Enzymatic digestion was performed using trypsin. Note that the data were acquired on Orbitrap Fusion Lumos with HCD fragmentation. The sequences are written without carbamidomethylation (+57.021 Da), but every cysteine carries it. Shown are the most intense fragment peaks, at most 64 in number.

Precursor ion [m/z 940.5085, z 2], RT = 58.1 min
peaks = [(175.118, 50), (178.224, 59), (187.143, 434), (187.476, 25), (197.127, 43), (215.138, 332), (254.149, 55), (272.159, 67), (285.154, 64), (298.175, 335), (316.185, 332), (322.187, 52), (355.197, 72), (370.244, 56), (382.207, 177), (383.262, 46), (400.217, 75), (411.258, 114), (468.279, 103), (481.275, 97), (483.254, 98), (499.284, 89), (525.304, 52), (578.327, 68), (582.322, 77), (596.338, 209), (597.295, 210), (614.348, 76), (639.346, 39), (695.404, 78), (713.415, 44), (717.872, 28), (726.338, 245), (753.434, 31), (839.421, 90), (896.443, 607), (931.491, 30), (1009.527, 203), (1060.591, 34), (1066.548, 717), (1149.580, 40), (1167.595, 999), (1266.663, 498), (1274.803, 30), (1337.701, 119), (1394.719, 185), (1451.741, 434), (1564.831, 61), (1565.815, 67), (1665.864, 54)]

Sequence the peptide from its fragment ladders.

The precursor has m/z 940.5085 and charge 2+, which gives a neutral mass of 1879.002 Da.

y series from the C-terminal end, starting value H2O + H+ (19.018):
y1 175.118: +156.100 = R
y2 322.187: +147.069 = F
y? 597.295: +275.108 = a gap that could be F + Q, or M(+15.99) + Q
y? 726.338: +129.043 = E
y? 839.421: +113.083 = L/I
y? 896.443: +57.022 = G
y? 1009.527: +113.084 = L/I
y? 1066.548: +57.021 = G
y? 1167.595: +101.047 = T
y? 1266.663: +99.068 = V
y? 1337.701: +71.038 = A
y? 1394.719: +57.018 = G
y? 1451.741: +57.022 = G
y? 1564.831: +113.090 = L/I
y? 1665.864: +101.033 = T
Step from the last y ion to MH+: 214.15 = a gap that could be L/I + T

We read the b series from the N-terminus, starting from a proton (1.007):
b2 215.138: +214.131 = a gap that could be L/I + T
b3 316.185: +101.047 = T
b? 614.348: +298.163 = an unassigned stretch
b? 713.415: +99.067 = V

From these steps alone: <gap 214.131>TLGGAVTGLGLE<gap 275.108>FR. L stands for leucine or isoleucine, which have the same mass.

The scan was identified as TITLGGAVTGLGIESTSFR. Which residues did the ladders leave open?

Gap 214.131 -> TI (214.132)
Gap 275.108 -> STS (275.112)
Peptide mass: 1879.005 Da (calculated).

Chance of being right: 0.99
Labelled peaks: 1167.595 y11 | 1066.548 y10 | 896.443 y8 | 1266.663 y12 | 1451.741 y15 | 187.143 a2 | 298.175 b3-H2O | 316.185 b3 | 215.138 b2 | 726.338 y6 | 597.295 y5 | 596.338 b7-H2O | 1009.527 y9 | 1394.719 y14 | 1337.701 y13 | 411.258 b4-H2O | 468.279 b5-H2O | 839.421 y7 | 695.404 b8-H2O | 614.348 b7 | 272.159 internal-TLG | 285.154 internal-GGAV | 1564.831 y16 | 254.149 internal-TLG-H2O | 1665.864 y17 | 525.304 b6-H2O | 322.187 y2 | 175.118 y1 | 713.415 b8 | 197.127 b2-H2O | 1149.580 y11-H2O